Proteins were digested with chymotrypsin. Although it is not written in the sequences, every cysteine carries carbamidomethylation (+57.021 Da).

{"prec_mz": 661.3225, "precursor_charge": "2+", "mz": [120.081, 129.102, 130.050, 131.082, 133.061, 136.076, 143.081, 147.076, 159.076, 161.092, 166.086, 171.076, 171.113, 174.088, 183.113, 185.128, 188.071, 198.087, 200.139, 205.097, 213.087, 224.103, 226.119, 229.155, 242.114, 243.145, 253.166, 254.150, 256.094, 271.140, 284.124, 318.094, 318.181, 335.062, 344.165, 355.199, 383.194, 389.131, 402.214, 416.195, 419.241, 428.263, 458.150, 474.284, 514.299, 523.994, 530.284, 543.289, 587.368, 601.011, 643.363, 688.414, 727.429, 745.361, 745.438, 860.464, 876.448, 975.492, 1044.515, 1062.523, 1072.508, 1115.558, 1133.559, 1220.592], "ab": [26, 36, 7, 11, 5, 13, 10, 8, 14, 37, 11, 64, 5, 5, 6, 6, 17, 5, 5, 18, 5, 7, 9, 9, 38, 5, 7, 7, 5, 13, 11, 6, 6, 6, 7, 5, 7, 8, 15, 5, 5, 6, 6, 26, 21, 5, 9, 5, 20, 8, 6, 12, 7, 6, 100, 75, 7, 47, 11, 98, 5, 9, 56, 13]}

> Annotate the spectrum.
{"131.082": "SA-CO internal", "159.076": "SA internal", "161.092": "a2", "171.076": "b2-H2O", "205.097": "y1", "242.114": "b3-H2O", "318.094": "SDD internal", "318.181": "y2", "389.131": "ASDD internal", "428.263": "GTIR internal", "474.284": "y3", "587.368": "y4", "688.414": "y5", "727.429": "y6-H2O", "745.438": "y6", "860.464": "y7", "975.492": "y8", "1044.515": "y9-H2O", "1062.523": "y9", "1115.558": "y10-H2O", "1133.559": "y10", "1220.592": "y11"}

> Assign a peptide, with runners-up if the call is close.
TSASDDGTIRLW 99%

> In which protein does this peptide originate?
Probable cytosolic iron-sulfur protein assembly protein CIAO1 homolog (Y18D10A.9, Q9XW12), residues 322 to 333.

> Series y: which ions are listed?
y1, y2, y3, y4, y5, y6, y7, y8, y9, y10 and y11.

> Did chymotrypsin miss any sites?
The peptide has 1, after L11.

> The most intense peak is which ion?
m/z 745.438 is labelled y6, which refers to the last 6 residues (GTIRLW), charge 1+.